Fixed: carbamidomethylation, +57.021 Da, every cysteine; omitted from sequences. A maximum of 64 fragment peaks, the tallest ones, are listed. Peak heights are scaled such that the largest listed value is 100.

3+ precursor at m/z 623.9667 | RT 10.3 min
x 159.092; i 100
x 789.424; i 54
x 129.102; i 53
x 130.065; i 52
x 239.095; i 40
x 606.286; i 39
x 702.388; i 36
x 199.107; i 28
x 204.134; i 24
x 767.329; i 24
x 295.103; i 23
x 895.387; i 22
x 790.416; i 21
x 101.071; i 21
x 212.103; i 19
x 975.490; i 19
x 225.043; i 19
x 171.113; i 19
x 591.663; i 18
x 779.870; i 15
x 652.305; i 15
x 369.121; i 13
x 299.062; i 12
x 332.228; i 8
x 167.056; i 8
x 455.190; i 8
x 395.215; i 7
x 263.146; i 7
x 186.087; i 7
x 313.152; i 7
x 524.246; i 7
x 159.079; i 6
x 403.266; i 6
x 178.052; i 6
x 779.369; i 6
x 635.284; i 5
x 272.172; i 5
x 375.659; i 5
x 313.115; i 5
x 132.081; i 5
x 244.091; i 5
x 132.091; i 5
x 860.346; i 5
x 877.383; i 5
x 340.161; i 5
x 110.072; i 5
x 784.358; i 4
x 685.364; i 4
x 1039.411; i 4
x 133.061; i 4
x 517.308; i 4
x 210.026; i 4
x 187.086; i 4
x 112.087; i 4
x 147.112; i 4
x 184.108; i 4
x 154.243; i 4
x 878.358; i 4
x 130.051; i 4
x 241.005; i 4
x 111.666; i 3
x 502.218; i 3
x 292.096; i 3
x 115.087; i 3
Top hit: TPNPNQDQWSGQNAKGK, probability 99%
Mods: none | Elemental formula: C78H120N26O28 | Monoisotopic mass: 1868.8765 Da | Mass error: +0.9 ppm | Protein: Semenogelin-2 (SEMG2, Q02383)
Peak annotations:
101.071	immonium Q
129.102	y1-H2O+
147.112	y1+
159.092	immonium W
171.113	a2+
184.108	internal PN-CO
186.087	internal GQ
199.107	b2+
204.134	y2+
212.103	internal PN
244.091	internal QD
313.152	b3+
332.228	y3+
340.161	internal PNQ
395.215	y8++
403.266	y4+
455.190	internal PNQD
517.308	y5+
524.246	b5+
635.284	b6-NH3+
652.305	b6+
685.364	y7-NH3+
702.388	y7+
767.329	b7+
779.369	y14++
789.424	y8+
877.383	b8-H2O+
878.358	b8-NH3+
895.387	b8+
975.490	y9+

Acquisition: Species: Homo sapiens. Sample conditions: material: ejaculated spermatozoa. MS2 fragmentation method: HCD.